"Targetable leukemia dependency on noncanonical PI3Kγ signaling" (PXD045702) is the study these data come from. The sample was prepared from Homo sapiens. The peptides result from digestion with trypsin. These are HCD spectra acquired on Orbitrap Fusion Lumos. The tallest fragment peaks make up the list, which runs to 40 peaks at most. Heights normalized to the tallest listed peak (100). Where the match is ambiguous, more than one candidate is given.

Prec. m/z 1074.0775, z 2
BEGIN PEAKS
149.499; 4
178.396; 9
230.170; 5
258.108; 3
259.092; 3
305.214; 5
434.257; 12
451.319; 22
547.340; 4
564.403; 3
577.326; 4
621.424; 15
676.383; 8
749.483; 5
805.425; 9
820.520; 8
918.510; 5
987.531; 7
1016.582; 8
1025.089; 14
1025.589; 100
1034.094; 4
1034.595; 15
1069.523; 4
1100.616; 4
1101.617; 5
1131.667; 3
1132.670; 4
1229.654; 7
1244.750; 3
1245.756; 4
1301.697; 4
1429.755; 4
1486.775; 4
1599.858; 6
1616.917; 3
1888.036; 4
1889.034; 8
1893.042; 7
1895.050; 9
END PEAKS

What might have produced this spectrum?
[TMTpro]-ELEELS[Phospho]LEAQGIK[TMTpro]
ID confidence: secure, 99%
Alternatives: -

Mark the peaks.
mz,ion
451.319,y1+
621.424,y3+
1025.089,p-H3PO4++
434.257,b1+
805.425,b4+
820.520,y5+
676.383,b3+
1229.654,y8+
987.531,b6-H3PO4+
305.214,tag ion
749.483,y4+
918.510,b5+
1245.756,y9-H3PO4+ iso1
547.340,b2+
1132.670,y8-H3PO4+ iso1
1100.616,b7-H3PO4+
1244.750,y9-H3PO4+
564.403,y2+
1131.667,y8-H3PO4+

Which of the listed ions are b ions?
b1, b2, b3, b4 and b5.

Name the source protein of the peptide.
Eukaryotic translation initiation factor 5B (EIF5B, O60841), residues 61 to 73.